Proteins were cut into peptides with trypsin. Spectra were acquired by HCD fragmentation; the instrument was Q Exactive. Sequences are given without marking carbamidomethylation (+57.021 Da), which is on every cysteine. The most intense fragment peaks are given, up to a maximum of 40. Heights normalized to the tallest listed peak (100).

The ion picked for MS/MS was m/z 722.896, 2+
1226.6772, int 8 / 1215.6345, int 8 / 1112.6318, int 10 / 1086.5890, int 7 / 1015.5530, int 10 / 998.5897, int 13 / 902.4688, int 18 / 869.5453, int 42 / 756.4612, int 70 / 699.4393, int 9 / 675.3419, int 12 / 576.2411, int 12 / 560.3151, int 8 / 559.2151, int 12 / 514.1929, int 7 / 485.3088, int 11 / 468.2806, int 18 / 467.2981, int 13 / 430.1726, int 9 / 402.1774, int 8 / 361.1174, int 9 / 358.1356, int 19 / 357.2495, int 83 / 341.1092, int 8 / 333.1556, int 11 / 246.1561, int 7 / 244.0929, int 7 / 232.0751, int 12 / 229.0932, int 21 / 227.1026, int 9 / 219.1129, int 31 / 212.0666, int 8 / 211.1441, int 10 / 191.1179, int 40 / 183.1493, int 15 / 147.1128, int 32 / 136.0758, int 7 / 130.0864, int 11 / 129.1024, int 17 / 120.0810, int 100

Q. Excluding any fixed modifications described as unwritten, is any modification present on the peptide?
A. No, nothing to report.

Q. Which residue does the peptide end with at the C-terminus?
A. That is lysine (K).

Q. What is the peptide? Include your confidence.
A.
1. FANNEIGTIQPIK 99%

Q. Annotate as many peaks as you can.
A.
120.0810 immonium F
129.1024 y1-H2O
130.0864 y1-NH3
147.1128 y1
183.1493 int. PI-CO
191.1179 a2
211.1441 int. PI
219.1129 b2
229.0932 int. NN
244.0929 int. NE
333.1556 b3
357.2495 y3
358.1356 int. NNE
430.1726 b4-NH3
467.2981 y4-H2O
468.2806 y4-NH3
485.3088 y4
559.2151 b5-NH3
576.2411 b5
699.4393 y6
756.4612 y7
869.5453 y8
998.5897 y9
1112.6318 y10
1226.6772 y11

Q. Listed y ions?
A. y1, y3, y4, y6, y7, y8, y9, y10 and y11.

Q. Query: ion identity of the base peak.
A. The peak at m/z 120.0810 belongs to immonium F, i.e. the immonium ion of phenylalanine.

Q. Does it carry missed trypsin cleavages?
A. There are none.